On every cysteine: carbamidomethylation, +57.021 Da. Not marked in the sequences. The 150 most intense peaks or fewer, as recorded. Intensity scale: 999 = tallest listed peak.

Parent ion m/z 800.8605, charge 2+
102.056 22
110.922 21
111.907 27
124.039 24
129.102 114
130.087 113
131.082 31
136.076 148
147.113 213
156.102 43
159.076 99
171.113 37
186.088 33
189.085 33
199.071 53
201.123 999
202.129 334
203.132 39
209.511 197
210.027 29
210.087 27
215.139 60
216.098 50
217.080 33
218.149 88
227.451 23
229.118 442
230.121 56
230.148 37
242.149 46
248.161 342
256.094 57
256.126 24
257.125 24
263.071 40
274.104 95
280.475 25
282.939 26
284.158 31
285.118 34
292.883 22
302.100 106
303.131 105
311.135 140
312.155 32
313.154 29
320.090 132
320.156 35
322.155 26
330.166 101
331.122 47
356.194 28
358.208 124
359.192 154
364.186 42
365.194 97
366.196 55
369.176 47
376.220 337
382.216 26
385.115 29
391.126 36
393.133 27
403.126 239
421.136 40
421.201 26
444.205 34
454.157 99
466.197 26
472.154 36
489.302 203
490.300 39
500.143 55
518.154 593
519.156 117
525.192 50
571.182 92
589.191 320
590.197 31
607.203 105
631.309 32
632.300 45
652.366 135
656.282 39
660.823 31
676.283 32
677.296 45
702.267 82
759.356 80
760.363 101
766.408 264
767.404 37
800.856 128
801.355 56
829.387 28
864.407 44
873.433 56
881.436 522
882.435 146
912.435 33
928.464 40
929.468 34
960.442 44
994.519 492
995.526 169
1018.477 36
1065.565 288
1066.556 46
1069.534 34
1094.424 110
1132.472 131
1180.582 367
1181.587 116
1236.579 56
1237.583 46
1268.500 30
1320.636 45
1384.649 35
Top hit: ESGM(ox)DALDNYLQTK - high, 99%
Elemental formula: C66H105N17O27S | Calculated mass: 1599.7087 Da | Cleavages seen: 12 of 13 | Observed mass: 1599.706 Da | Residues the ladder does not order: E1-S2
Peak labels:
102.056	a1
129.102	y1-H2O
130.087	y1-NH3
136.076	Y immonium
147.113	y1
189.085	a2
199.071	b2-H2O
201.123	internal LD-CO
202.129	internal LD-CO isotope
203.132	internal LD-CO 2nd isotope
217.080	b2
229.118	internal LD
230.121	internal LD isotope
230.148	y2-H2O
242.149	internal LQ
248.161	y2
256.094	b3-H2O
263.071	internal M(ox)D
274.104	b3
320.090	internal GM(ox)D
358.208	y3-H2O
359.192	y3-NH3
376.220	y3
391.126	internal GM(ox)DA
403.126	b4-H2O
421.136	b4
489.302	y4
518.154	b5-H2O
519.156	b5-H2O isotope
589.191	b6-H2O
590.197	b6-H2O isotope
607.203	b6
652.366	y5
702.267	b7-H2O
766.408	y6
767.404	y6 isotope
800.856	parent++
801.355	parent++ isotope
864.407	y7-NH3
881.436	y7
882.435	y7 isotope
994.519	y8
995.526	y8 isotope
1065.565	y9
1180.582	y10
1181.587	y10 isotope
1320.636	y12-CH4SO
1384.649	y12

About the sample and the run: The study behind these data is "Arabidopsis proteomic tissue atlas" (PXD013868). The sample material stems from Arabidopsis thaliana. Conditions of this sample: strain: Columbia-0; genotype: wild type. The protein sample was treated with trypsin for digestion. Note that the data were acquired on Q Exactive HF with HCD fragmentation.